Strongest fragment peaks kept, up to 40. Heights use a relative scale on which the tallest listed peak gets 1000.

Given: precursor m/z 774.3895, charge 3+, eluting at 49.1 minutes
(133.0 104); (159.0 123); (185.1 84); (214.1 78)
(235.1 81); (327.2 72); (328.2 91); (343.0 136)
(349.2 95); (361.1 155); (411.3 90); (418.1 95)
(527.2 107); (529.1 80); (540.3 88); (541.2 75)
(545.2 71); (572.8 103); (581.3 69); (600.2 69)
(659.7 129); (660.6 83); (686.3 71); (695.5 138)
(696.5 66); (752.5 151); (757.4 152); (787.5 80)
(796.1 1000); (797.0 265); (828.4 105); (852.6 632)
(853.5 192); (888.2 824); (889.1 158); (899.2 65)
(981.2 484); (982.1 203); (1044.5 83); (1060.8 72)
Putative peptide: EAC(cam)WAISNASSGGLQR(+10)PDIIR(+10) 99%
Chemical formula: C85[13C]12H157N23[15N]8O32S | Explained intensity: 63% | Backbone bonds with an ion: 10 of 20 | From protein: Importin subunit alpha (SRP1, Q02821) | Organism: Saccharomyces cerevisiae
Ions assigned:
mz,ion
159.0,Imm-W
185.1,y1
343.0,b3-H2O
361.1,b3
411.3,y3
529.1,b4-H2O
572.8,y10++
600.2,b5-H2O
659.7,y12++
686.3,y13-H2O++
695.5,y13++
752.5,y14++
796.1,y15++
852.6,y16++
888.2,y17++
981.2,y18++

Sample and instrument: Derived from Saccharomyces cerevisiae. The study asks whether the conserved aspartic protease Ddi1 helps repair DNA-protein crosslinks in budding yeast. Chromatin from yeast lacking WSS1 and DDI1, complemented with either wild-type DDI1 or the protease-dead ddi1-D220A and treated with hydroxyurea, was compared by SILAC proteomics. The sample: material: chromatin fraction. Digested with trypsin. Data were collected with HCD fragmentation on Orbitrap Fusion. The fragment scans are low resolution (about ±0.5 m/z).